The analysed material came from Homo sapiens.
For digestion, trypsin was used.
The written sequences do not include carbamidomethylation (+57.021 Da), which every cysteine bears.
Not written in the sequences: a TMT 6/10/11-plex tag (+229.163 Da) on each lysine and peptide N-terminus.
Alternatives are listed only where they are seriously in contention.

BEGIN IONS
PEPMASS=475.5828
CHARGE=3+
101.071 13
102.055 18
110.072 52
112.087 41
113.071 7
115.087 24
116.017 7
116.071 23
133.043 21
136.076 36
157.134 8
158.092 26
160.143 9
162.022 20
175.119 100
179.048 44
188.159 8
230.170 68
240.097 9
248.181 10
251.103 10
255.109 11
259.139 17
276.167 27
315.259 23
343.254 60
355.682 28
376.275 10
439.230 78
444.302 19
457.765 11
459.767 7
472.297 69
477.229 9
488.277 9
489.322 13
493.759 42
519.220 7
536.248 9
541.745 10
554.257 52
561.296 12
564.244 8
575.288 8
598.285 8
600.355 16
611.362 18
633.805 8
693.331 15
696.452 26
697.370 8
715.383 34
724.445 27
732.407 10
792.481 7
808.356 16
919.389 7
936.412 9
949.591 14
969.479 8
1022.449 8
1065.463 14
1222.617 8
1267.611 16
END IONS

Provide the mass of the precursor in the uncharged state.
The m/z less the proton mass (1.00728), all multiplied by 3, is 1423.727 Da.

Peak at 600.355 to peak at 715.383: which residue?
Gap 115.028: aspartate (D), residue mass 115.027.

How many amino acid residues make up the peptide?
Residue count: 9.

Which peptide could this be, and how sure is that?
LEQDRDYTR, probability 99%

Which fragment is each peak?
Q immonium = 101.071; E immonium = 102.055; R-NH3 immonium = 112.087; Y immonium = 136.076; y1-NH3 = 158.092; y1 = 175.119; whole tag = 230.170; y2-NH3 = 259.139; y2 = 276.167; a1 = 315.259; b1 = 343.254; y5(2+) = 355.682; y3 = 439.230; a2 = 444.302; b2 = 472.297; y7(2+) = 477.229; b6(2+) = 493.759; y4-H2O = 536.248; y8(2+) = 541.745; y4 = 554.257; b7(2+) = 575.288; b3 = 600.355; y5-NH3 = 693.331; b4-H2O = 697.370; b4 = 715.383; y6-NH3 = 808.356; y7-NH3 = 936.412; b6-NH3 = 969.479; y8-NH3 = 1065.463

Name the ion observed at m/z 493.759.
m/z 493.759: b6(2+), the first 6 residues (LEQDRD), charge 2+.

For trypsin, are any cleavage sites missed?
The count is 1, after R5.

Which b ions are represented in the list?
b1, b2, b3, b4, b6 and b7.